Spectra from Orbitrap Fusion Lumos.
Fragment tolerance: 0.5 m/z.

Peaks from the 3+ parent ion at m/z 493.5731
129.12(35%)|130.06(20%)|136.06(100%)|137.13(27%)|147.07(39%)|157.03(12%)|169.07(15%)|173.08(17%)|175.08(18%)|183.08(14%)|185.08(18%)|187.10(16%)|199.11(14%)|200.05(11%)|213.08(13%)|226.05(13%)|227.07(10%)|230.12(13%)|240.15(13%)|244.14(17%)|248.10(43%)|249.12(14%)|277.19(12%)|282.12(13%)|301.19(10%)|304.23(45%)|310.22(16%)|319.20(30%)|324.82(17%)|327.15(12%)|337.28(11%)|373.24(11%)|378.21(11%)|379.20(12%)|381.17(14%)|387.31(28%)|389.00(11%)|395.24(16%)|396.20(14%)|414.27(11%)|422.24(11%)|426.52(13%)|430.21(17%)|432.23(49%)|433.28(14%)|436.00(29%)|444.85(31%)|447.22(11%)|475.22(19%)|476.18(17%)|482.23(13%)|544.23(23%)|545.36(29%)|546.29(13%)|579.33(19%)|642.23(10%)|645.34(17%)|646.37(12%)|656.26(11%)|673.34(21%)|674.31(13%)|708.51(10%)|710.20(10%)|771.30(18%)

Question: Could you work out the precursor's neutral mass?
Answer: 1477.697 Da, found by subtracting 1.00728 from the m/z and multiplying the difference by 3.

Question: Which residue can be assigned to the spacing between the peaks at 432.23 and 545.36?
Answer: Observed difference: 113.13. Matching residue: leucine or isoleucine (L/I). Residue mass: 113.08.

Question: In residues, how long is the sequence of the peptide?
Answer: It has 12 residues.

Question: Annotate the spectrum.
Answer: {"immonium Y": 136.06, "y4+": 432.23, "b2+": 304.23, "y2+": 248.10, "y1+": 147.07, "a1+ or y1-H2O+": 129.12, "y3+": 319.20, "y5+": 545.36, "b5-H3PO4+": 544.23, "b6-H3PO4+": 673.34, "b8-H3PO4++": 475.22, "b6+": 771.30, "b4-H3PO4+": 430.21, "b3-H3PO4++": 187.10, "y4+ M+1": 433.28, "y5+ M+1": 546.29, "y2-H2O+": 230.12, "b6-H3PO4++": 337.28, "y4-H2O+": 414.27, "b3-H3PO4+": 373.24, "y6+": 708.51, "y3-H2O+": 301.19, "b5+": 642.23}

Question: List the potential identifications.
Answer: {"RFS[Phospho]GNEYILATK": "99%"}

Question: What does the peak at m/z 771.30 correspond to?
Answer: The signal at m/z 771.30 is annotated b6+: the first 6 residues (RFSGNE), charge 1+.

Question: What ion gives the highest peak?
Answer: m/z 136.06 corresponds to immonium Y, i.e. the immonium ion of tyrosine.

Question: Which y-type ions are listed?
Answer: y1, y2, y3, y4, y5 and y6.

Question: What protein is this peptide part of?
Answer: High affinity cAMP-specific and IBMX-insensitive 3',5'-cyclic phosphodiesterase 8A (Pde8a, O88502), residues 450 to 461.